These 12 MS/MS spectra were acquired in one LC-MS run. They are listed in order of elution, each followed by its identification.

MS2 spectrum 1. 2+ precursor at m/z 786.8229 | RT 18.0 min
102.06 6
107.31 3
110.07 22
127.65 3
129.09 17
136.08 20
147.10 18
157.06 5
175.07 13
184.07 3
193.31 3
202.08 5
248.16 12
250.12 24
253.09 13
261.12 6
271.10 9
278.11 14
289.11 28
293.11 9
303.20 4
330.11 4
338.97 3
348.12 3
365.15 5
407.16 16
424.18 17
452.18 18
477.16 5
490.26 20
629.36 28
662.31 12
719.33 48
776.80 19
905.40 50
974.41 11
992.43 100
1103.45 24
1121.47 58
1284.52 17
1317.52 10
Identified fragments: 102.06 = imm. E, 136.08 = imm. Y, 157.06 = b2-H2O, 175.07 = b2, 184.07 = internal SN-H2O, 202.08 = internal SN, 248.16 = y2, 250.12 = internal NY-CO, 261.12 = a3, 271.10 = b3-H2O, 278.11 = internal NY, 289.11 = b3, 293.11 = internal YE, 365.15 = internal SNY, 407.16 = internal NYE, 424.18 = a4, 452.18 = b4, 490.26 = y4, 662.31 = y6, 719.33 = y7, 905.40 = y9, 992.43 = y10, 1121.47 = y11
Sequence: SSNYESGEGGDNQTK
Certainty: high
Mass error: -1.5 ppm
Bond coverage: 9 of 14
Protein's organism: Gallus gallus

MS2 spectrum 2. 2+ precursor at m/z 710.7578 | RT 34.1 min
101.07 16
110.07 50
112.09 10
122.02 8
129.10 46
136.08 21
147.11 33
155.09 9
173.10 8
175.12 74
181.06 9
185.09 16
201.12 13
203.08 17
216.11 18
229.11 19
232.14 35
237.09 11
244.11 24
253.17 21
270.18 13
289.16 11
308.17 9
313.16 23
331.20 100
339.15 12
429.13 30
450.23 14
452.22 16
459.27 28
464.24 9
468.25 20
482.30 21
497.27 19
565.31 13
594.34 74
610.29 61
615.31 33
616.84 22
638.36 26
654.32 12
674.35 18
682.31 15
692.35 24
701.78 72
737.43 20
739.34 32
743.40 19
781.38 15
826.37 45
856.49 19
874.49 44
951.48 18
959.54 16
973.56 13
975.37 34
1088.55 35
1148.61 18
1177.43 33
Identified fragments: 112.09 = imm. R-NH3, 136.08 = imm. Y, 175.12 = y1, 289.16 = y2, 429.13 = b4-NH3, 452.22 = y3, 610.29 = y5, 739.34 = y6, 826.37 = y7, 975.37 = y8, 1177.43 = y10
Sequence: QDSDC[Methylthio]SEGTYNR
Certainty: high
Mass error: -1.4 ppm
Bond coverage: 8 of 11

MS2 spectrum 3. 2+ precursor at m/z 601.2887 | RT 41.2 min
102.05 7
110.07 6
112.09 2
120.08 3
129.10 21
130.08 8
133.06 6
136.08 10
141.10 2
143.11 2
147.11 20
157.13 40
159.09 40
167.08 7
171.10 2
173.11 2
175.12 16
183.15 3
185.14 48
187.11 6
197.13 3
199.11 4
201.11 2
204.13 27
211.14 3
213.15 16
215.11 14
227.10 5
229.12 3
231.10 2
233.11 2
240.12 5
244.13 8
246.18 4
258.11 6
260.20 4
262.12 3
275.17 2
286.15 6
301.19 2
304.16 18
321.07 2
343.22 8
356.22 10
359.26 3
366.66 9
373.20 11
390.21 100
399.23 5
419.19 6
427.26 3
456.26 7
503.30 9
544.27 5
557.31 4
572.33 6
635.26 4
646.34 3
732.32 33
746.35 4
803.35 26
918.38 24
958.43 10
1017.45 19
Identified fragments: 112.09 = imm. R-NH3, 157.13 = a2, 175.12 = y1, 304.16 = y2, 366.66 = y6++, 419.19 = y3, 635.26 = y5, 732.32 = y6, 803.35 = y7, 918.38 = y8, 1017.45 = y9
Sequence: AIVDAPTDDER
Certainty: high
Mass error: +0.5 ppm
Bond coverage: 8 of 10
Protein's organism: Gallus gallus

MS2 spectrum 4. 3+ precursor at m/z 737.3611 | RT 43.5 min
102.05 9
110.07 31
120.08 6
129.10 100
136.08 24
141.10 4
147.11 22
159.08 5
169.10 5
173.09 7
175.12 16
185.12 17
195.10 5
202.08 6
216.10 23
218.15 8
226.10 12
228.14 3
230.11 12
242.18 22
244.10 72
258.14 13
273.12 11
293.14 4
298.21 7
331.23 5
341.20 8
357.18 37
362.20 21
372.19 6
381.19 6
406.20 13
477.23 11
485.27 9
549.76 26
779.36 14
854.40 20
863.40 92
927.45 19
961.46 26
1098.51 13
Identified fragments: 110.07 = imm. H, 129.10 = y1-H2O, 141.10 = internal PA-CO, 147.11 = y1, 169.10 = internal PA, 173.09 = y3-NH3++, 216.10 = a2, 230.11 = y4-H2O++, 244.10 = b2, 357.18 = b3, 362.20 = y3, 477.23 = y4, 485.27 = b4, 549.76 = y10++, 779.36 = y15++, 854.40 = y17-H2O++, 863.40 = y17++, 927.45 = y18++, 961.46 = y9, 1098.51 = y10
Sequence: NELKPASSDGLHGNALEDSQK
Certainty: fairly high
Mass error: +0.2 ppm
Bond coverage: 9 of 20
Protein's organism: Gallus gallus

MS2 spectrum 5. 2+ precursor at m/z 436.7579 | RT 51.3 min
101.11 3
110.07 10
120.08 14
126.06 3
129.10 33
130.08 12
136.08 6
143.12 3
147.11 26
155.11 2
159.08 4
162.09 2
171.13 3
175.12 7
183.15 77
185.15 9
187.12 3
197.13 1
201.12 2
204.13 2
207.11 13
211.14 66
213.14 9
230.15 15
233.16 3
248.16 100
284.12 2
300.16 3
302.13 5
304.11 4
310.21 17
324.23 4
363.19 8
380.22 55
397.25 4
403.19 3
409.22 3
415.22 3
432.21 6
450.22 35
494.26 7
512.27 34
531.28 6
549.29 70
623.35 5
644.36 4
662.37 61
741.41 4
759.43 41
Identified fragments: 101.11 = imm. K, 129.10 = y1-H2O, 147.11 = y1, 183.15 = a2, 211.14 = b2, 230.15 = y2-H2O, 248.16 = y2, 304.11 = internal SDT, 324.23 = b3, 363.19 = y3, 380.22 = y7++, 397.25 = internal PLVS, 415.22 = internal LVSD, 432.21 = y4-H2O, 450.22 = y4, 512.27 = internal PLVSD, 531.28 = y5-H2O, 549.29 = y5, 644.36 = y6-H2O, 662.37 = y6, 741.41 = y7-H2O, 759.43 = y7
Sequence: IPLVSDTK
Certainty: high
Mass error: -0.3 ppm
Bond coverage: 7 of 7
Protein's organism: Gallus gallus

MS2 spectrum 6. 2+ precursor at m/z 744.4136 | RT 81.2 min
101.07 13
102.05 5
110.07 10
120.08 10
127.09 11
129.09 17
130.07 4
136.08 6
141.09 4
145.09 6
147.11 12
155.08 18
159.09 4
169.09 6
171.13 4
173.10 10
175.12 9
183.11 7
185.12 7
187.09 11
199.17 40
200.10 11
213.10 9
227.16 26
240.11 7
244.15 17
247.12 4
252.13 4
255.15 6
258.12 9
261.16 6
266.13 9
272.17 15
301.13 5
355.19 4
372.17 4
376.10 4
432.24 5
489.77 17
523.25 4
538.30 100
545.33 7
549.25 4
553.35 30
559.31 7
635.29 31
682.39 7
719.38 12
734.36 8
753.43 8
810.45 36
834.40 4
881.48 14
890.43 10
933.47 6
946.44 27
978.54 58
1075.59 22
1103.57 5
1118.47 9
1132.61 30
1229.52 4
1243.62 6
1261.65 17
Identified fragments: 127.09 = internal GP-CO, 155.08 = internal GP, 175.12 = y1, 200.10 = internal AGA, 252.13 = internal GPP, 255.15 = y2-NH3, 272.17 = y2, 432.24 = y9-H2O++, 489.77 = y10++, 523.25 = internal PPAGAE, 538.30 = y11++, 553.35 = y5, 682.39 = y6, 753.43 = y7, 810.45 = y8, 881.48 = y9, 978.54 = y10, 1075.59 = y11, 1103.57 = b12, 1132.61 = y12, 1261.65 = y13
Sequence: LLEGPPAGAEPALPR
Certainty: high
Mass error: -1.2 ppm
Bond coverage: 12 of 14
Protein's organism: Gallus gallus

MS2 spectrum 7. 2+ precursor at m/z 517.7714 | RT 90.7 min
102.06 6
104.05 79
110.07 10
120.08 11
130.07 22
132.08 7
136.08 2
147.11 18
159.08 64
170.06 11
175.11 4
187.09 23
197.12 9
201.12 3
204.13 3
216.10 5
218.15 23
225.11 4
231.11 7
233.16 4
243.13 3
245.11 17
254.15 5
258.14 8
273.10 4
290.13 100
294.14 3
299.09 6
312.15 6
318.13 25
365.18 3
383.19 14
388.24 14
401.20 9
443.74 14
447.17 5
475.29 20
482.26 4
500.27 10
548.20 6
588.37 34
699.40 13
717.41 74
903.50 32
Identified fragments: 102.06 = imm. E, 104.05 = imm. M, 147.11 = y1, 159.08 = internal SA, 201.12 = y2-NH3, 218.15 = y2, 243.13 = internal EL, 290.13 = a2, 318.13 = b2, 443.74 = y8-NH3++, 447.17 = b3, 475.29 = y5, 588.37 = y6, 699.40 = y7-H2O, 717.41 = y7, 903.50 = y8
Sequence: MWELSAVAK
Certainty: high
Mass error: +1.5 ppm
Bond coverage: 6 of 8

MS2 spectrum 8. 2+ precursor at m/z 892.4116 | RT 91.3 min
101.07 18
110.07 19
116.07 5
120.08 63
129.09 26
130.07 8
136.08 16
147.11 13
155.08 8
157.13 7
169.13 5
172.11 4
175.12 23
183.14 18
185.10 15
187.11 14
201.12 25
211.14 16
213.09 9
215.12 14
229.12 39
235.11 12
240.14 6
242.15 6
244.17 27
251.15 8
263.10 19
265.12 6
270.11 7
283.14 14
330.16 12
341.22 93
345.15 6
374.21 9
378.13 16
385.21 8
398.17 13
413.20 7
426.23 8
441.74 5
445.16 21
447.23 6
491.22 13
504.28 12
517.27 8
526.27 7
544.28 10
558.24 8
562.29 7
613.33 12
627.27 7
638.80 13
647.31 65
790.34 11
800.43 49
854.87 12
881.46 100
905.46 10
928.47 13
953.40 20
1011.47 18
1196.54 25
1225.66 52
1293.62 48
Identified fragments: 101.07 = imm. Q, 120.08 = imm. F, 136.08 = imm. Y, 147.11 = y1, 155.08 = internal PG, 201.12 = a2, 213.09 = internal DP, 229.12 = b2, 235.11 = internal DF-CO, 244.17 = y2, 263.10 = internal DF, 265.12 = internal TY, 270.11 = internal DPG, 283.14 = internal PGQ, 341.22 = y3, 378.13 = internal DFD, 398.17 = internal DPGQ, 491.22 = b4, 504.28 = y4, 627.27 = b6-H2O, 638.80 = y11-NH3++, 647.31 = y11++, 1011.47 = y8, 1196.54 = y10, 1293.62 = y11
Sequence: LDFDPGQDTYQYPPK
Certainty: high
Mass error: -0.8 ppm
Bond coverage: 8 of 14
Protein's organism: Gallus gallus

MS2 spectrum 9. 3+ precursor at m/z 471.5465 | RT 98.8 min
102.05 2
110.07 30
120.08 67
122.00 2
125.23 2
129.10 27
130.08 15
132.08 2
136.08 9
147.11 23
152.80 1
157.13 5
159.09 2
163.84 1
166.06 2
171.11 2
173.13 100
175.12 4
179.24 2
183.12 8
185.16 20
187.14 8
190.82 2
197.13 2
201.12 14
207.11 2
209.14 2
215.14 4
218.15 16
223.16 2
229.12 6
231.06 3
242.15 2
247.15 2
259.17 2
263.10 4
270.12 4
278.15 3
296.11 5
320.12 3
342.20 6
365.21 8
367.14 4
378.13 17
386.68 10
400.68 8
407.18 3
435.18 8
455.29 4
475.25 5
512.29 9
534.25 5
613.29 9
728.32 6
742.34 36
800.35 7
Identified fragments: 102.05 = imm. E, 110.07 = imm. H, 120.08 = imm. F, 129.10 = y1-H2O, 147.11 = y1, 159.09 = imm. W, 201.12 = y2-NH3, 218.15 = y2, 270.12 = a2, 367.14 = y3, 400.68 = b6++, 407.18 = a3, 435.18 = b3, 534.25 = b4, 613.29 = y5, 800.35 = b6
Sequence: [Gln->pyro-Glu]-QWHVEHFVC[Methylthio]AK
Certainty: high
Mass error: +0.8 ppm
Bond coverage: 6 of 10

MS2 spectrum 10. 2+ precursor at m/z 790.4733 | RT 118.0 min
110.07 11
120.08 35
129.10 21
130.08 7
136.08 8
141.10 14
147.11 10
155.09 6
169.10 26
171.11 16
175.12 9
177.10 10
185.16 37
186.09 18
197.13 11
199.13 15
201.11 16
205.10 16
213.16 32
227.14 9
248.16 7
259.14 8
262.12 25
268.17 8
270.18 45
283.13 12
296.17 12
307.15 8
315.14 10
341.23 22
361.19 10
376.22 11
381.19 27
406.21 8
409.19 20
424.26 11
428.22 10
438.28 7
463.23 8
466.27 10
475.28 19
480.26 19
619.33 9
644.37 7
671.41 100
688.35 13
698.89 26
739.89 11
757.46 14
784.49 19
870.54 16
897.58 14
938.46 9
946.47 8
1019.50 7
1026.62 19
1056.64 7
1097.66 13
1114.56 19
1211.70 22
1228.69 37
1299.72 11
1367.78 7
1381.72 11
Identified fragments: 147.11 = y1, 213.16 = b2, 248.16 = y2, 270.18 = b3, 376.22 = y3, 424.26 = internal PVVQ, 466.27 = b5-NH3, 475.28 = y4, 671.41 = y6, 784.49 = y7, 897.58 = y8, 1026.62 = y9, 1097.66 = y10, 1211.70 = y11, 1367.78 = y13
Sequence: VLGVNAELIPVVQTK
Certainty: high
Mass error: -1.5 ppm
Bond coverage: 12 of 14
Protein's organism: Gallus gallus

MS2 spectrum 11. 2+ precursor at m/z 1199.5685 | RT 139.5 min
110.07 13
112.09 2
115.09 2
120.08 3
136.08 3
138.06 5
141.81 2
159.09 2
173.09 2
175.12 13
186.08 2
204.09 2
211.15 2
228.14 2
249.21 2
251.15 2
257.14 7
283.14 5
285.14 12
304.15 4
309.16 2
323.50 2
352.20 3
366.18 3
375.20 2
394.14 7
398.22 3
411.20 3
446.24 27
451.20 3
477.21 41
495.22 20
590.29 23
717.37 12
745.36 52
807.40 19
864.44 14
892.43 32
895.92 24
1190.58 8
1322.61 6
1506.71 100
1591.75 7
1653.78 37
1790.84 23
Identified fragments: 110.07 = imm. H, 112.09 = imm. R-NH3, 120.08 = imm. F, 175.12 = y1, 251.15 = internal IH, 257.14 = internal HF-CO, 283.14 = internal GPQ, 285.14 = internal HF, 352.20 = internal TIH, 375.20 = y3, 398.22 = internal IHF, 446.24 = y4, 477.21 = b5-H2O, 495.22 = b5, 590.29 = b6-H2O, 717.37 = a7, 745.36 = b7, 807.40 = y7, 864.44 = a8, 892.43 = b8, 895.92 = y16++, 1190.58 = prec-H2O++, 1322.61 = y12, 1506.71 = y14, 1591.75 = b15, 1653.78 = y15, 1790.84 = y16
Sequence: [Gln->pyro-Glu]-QGPQTIHFPSGETLDVFDAAER
Certainty: fairly high
Mass error: -0.5 ppm
Bond coverage: 9 of 21
Protein's organism: Gallus gallus

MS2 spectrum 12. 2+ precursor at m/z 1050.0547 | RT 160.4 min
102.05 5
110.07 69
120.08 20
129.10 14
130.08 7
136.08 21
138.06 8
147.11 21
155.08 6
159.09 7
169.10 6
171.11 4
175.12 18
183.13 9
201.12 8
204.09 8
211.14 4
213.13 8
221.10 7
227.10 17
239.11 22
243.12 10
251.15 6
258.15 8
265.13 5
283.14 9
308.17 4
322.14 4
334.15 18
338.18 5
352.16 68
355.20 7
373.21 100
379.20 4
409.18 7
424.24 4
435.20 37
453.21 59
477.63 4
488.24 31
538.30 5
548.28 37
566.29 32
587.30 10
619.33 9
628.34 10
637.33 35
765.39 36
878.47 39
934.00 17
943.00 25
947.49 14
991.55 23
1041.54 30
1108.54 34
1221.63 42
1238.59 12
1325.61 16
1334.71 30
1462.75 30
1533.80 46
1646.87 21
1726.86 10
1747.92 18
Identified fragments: 110.07 = imm. H, 129.10 = y1-H2O, 130.08 = y1-NH3, 136.08 = imm. Y, 201.12 = internal IS, 221.10 = internal HT-H2O, 239.11 = internal HT, 258.15 = y2-H2O, 334.15 = b3-H2O, 338.18 = internal VHT, 352.16 = b3, 355.20 = y3-H2O, 373.21 = y3, 435.20 = b4-H2O, 453.21 = b4, 488.24 = y4, 548.28 = b5-H2O, 566.29 = b5, 587.30 = y5, 619.33 = b6-H2O, 637.33 = b6, 765.39 = b7, 878.47 = b8, 934.00 = y17-H2O++, 943.00 = y17++, 991.55 = b9, 1041.54 = prec-NH3++, 1108.54 = y10, 1221.63 = y11, 1334.71 = y12, 1462.75 = y13, 1533.80 = y14, 1646.87 = y15, 1747.92 = y16
Sequence: DVHTLAQLISAYSLVDPEK
Certainty: high
Mass error: +0.1 ppm
Bond coverage: 11 of 18

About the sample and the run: Biological source: Gallus gallus. The study asks how chicken astrovirus infection, linked to white chick syndrome, changes the spleen proteome. Twenty-one-day-old specific-pathogen-free White Leghorn chickens were orally infected with the virus or given PBS, and spleens taken 4 days later were compared by label-free quantitative proteomics and integrated with earlier RNA-seq data. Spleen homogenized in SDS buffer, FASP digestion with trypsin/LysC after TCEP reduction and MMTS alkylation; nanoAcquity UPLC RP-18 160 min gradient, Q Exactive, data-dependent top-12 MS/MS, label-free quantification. The sample: strain: specific-pathogen-free White Leghorn; material: spleen; time: 4 days post-infection. The proteins had been digested by trypsin. Measurements were performed with Q Exactive as the instrument.